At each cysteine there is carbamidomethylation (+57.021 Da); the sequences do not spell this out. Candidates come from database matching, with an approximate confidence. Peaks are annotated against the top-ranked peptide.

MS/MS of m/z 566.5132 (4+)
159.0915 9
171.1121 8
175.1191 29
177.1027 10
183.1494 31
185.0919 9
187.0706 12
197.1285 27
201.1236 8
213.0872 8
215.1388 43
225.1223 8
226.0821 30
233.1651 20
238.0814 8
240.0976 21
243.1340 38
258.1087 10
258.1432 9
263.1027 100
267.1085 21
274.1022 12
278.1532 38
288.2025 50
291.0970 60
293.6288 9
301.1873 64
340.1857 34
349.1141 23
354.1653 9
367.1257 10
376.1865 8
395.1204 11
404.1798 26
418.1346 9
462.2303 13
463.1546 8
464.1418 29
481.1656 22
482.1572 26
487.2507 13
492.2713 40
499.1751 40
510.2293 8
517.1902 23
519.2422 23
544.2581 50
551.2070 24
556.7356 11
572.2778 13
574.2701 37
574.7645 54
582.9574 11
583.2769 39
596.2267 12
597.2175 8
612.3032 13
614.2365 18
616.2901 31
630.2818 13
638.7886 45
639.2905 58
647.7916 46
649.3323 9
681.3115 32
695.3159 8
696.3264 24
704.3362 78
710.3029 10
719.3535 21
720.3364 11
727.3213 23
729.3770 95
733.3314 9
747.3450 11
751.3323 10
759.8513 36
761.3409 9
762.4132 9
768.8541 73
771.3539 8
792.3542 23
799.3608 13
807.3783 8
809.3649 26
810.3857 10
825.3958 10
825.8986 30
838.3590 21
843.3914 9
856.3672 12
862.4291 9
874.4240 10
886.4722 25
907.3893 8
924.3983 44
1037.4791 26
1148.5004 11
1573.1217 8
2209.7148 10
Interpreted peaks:
internal SP	185.0919
internal GE	187.0706
internal LE-CO	215.1388
internal LE-H2O	225.1223
b2-H2O	226.0821
internal EQ-H2O	240.0976
internal LE	243.1340
internal EQ	258.1087
internal HE	267.1085
internal GES	274.1022
y2	278.1532
internal PLE	340.1857
b5-H2O	499.1751
b5	517.1902
y8 2+	519.2422
y4	544.2581
y9-H2O 2+	574.2701
y9-NH3 2+	574.7645
y14 3+	582.9574
y9 2+	583.2769
b6-H2O	596.2267
b6-NH3	597.2175
b6	614.2365
y10-H2O 2+	638.7886
y10-NH3 2+	639.2905
y10 2+	647.7916
y5	681.3115
y11 2+	704.3362
b7-NH3	710.3029
b7	727.3213
y12-H2O 2+	759.8513
y12 2+	768.8541
y6-NH3	792.3542
y6	809.3649
y13 2+	825.3958
b8-H2O	838.3590
b8	856.3672
y7	924.3983
y8	1037.4791
y9-NH3	1148.5004
What it could be:
1) ENGESPLELEQLDQHHEMK, probability 99%
Elemental formula: C94H147N27O36S; Calculated monoisotopic mass: 2262.0223 Da; Matched intensity: 50%; Protein: FYVE, RhoGEF and PH domain-containing protein 4 (FGD4, Q96M96); Species: Homo sapiens; Precursor neutral mass: 2262.024 Da

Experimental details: Sample source (organism): Homo sapiens. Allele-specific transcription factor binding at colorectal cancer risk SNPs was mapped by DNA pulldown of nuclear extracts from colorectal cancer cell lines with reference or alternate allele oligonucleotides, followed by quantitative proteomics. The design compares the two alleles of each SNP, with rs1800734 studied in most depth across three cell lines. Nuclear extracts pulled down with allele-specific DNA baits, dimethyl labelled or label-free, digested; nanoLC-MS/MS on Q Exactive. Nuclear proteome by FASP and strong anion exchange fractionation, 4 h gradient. Experimental condition: strain: LoVo. Enzymatic digestion was performed using trypsin. The experiment used HCD for fragmentation.